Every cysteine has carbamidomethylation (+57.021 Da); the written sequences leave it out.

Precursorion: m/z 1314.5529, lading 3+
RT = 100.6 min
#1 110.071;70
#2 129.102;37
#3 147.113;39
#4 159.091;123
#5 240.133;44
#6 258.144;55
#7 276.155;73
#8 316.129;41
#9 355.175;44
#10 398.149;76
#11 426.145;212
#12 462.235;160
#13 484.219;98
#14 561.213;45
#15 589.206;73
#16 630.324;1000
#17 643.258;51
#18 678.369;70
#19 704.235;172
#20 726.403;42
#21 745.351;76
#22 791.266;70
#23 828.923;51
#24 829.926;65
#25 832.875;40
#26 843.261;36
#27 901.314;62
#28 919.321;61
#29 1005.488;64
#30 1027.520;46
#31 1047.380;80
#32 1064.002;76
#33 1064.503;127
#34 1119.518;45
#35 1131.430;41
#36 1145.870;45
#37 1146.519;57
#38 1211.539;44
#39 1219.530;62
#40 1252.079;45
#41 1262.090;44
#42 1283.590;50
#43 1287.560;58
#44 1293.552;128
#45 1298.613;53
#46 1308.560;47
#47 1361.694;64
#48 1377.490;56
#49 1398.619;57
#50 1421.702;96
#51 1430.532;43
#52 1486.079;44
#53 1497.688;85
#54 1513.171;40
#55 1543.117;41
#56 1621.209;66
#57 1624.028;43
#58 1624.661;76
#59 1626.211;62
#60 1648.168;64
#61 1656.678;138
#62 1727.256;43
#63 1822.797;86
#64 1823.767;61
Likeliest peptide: [+42.0106]-MDHYDSQQTNDYM[+15.9949]QPEEDWDRDLLLDPAWEK - 99%
Monoisotopic mass: 3940.6469 Da
Taxon: Mus musculus
Observed mass: 3940.637 Da
Residues whose order the peaks leave open: M1-H3, T9-D11, Y12-Q14, P15-D18, W19-D20, R21-L23, P27-A28
Fragment assignments: 110.071 (imm(H)); 129.102 (y1-18); 147.113 (y1); 159.091 (imm(W)); 258.144 (y2-18); 276.155 (y2); 316.129 (int(WE)); 355.175 (int(PAW)); 398.149 (a3); 426.145 (b3); 462.235 (y3); 484.219 (int(PAWE)); 561.213 (a4); 589.206 (b4); 630.324 (y5); 678.369 (y11^2); 704.235 (b5); 745.351 (y6); 791.266 (b6); 828.923 (y13^2); 901.314 (b7-18); 919.321 (b7); 1047.380 (b8); 1064.002 (y17^2); 1064.503 (y17^2 isotope); 1119.518 (y18-17^2); 1308.560 (prec-18^3); 1377.490 (b11); 1486.079 (b23^2); 1648.168 (b26-17^2); 1656.678 (b26^2)

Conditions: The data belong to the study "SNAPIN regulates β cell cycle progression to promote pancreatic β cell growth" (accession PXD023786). The sample was sourced from Mus musculus. Sample conditions: strain: Min6; material: pancreatic beta cell line cells; treatment: anti-Flag pull-down; extract: Flag immunoprecipitation eluate. The enzyme used for digestion was trypsin. Which instrument and fragmentation? Orbitrap Fusion Lumos and HCD.